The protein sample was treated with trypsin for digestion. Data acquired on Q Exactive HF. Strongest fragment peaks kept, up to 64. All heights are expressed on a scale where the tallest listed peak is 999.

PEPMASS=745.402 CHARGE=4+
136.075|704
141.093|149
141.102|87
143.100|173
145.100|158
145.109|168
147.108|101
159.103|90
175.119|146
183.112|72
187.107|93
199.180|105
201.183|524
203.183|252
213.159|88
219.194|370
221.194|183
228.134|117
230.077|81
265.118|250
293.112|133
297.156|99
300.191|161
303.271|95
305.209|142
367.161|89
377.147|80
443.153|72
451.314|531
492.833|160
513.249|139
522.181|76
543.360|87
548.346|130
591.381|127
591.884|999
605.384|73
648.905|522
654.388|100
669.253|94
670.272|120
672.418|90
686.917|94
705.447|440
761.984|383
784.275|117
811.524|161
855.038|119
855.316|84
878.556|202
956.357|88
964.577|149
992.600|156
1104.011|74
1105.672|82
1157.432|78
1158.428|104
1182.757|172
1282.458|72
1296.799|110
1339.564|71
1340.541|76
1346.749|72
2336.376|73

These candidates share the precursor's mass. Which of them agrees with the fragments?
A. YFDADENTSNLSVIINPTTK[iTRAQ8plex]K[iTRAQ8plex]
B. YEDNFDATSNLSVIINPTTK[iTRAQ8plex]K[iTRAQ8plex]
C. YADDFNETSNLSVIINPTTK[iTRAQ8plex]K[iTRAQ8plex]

B, namely YEDNFDATSNLSVIINPTTK[iTRAQ8plex]K[iTRAQ8plex].

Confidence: almost certain
Ions assigned:
591.88 y5++
136.08 imm. Y
451.31 y1+
648.91 y6++
705.45 y7++
761.98 y8++
265.12 a2+
1182.76 y5+
811.52 y9++
300.19 internal-LSV
492.83 y3++
305.21 cleaved tag
293.11 b2+
855.04 y10++
228.13 internal-NL
784.28 b6+
1296.80 y6+
1158.43 b10+ isotope
669.25 b5+
187.11 internal-SV
956.36 b8+
213.16 internal-VI
543.36 y4++
855.32 b7+
230.08 internal-DN
1157.43 b10+
522.18 b4+